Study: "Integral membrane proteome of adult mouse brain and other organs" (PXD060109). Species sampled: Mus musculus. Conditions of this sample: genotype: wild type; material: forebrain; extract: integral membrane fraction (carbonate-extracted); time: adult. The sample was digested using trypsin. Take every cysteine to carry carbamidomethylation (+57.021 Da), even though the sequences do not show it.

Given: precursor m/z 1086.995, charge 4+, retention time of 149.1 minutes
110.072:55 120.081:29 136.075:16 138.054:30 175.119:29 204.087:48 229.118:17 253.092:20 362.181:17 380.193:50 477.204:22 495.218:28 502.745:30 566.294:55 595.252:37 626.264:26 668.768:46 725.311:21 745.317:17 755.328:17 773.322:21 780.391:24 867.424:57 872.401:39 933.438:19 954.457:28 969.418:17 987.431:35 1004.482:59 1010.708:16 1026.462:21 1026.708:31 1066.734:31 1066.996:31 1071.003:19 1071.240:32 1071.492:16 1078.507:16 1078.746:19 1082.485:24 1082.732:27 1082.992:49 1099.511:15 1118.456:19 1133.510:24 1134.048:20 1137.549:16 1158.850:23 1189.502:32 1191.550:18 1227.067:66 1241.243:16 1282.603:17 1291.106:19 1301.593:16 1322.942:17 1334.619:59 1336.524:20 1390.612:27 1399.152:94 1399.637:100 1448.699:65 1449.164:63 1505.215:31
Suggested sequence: ELHDMFVDMAM[+15.9949]LVESQGEMIDRIEYNVEHSVDYVER - near certain
Modified residues: oxidation on M11
Calculated monoisotopic mass: 4343.9483 Da
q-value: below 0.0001
Residues whose order the peaks leave open: E1-L2, G17-E18, M19-D21, R22-V27, V31-D32, Y33-E35
Marked peaks: y23^2 = 1399.152, y20^2 = 1227.067, y24^2 = 1448.699, y22^2 = 1334.619, y8 = 1004.482, y7 = 867.424, y4 = 566.294, Imm-H = 110.072, b3 = 380.193, prec-17^4 iso1 = 1082.992, b11^2 = 668.768, b7 = 872.401, b10^2 = 595.252, b8 = 987.431, b10 = 1189.502, y34^4 iso1 = 1026.708, y25^2 = 1505.215, y8^2 = 502.745, y1 = 175.119, Imm-F = 120.081, b4 = 495.218, y15^2 = 954.457, prec-17^4 = 1082.732, y23-17^2 = 1390.612, b5 = 626.264, prec-18^4 = 1082.485, y6 = 780.391, y9 = 1133.510, b4-18 = 477.204, y34^4 = 1026.462, b12^2 = 725.311, b6 = 773.322, int. HD = 253.092, y18^2 = 1134.048, b11 = 1336.524, y21^2 = 1291.106, b9 = 1118.456, y30^3 = 1191.550, y21-17^2 = 1282.603, b3-18 = 362.181, b8-18 = 969.418, b6-18 = 755.328, int. VE = 229.118, b27^3 = 1071.492, Imm-Y = 136.075